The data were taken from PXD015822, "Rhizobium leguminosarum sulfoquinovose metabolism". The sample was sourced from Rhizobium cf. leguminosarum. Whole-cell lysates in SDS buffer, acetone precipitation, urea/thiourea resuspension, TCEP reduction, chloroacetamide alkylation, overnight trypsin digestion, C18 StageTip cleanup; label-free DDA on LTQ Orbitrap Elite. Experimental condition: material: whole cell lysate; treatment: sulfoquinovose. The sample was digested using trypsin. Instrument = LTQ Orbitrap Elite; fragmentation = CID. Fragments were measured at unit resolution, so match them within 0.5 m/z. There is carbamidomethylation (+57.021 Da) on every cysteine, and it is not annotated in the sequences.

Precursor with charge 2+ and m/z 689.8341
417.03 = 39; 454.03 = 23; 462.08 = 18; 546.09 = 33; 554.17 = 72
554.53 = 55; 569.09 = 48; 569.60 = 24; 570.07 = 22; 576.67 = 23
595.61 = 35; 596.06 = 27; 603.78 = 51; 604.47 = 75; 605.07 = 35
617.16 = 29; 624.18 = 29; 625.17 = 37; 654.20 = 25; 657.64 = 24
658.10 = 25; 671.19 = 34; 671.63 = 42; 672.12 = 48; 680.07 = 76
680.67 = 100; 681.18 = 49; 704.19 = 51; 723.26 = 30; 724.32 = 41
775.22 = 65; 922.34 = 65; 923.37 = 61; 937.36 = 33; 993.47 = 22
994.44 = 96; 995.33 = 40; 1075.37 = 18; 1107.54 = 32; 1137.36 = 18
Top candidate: GIASQM[+15.9949]ASAEIER, 99%
Modified residues: oxidation on M6
Theoretical neutral mass: 1377.6558 Da
Precursor error: -1.6 ppm
Share of listed intensity explained: 30%
Backbone bonds with an ion: 8 of 12
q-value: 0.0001
Measured neutral mass: 1377.654 Da
Order not fixed by the main ion series: G1-A3, S4-Q5, E12-R13
Peak labels:
417.03	y3
462.08	y8++
546.09	y4
569.09	y10++
617.16	y5
658.10	b7-NH3
680.67	precursor-H2O++
704.19	y6
775.22	y7
922.34	y8
1075.37	b11
1137.36	y10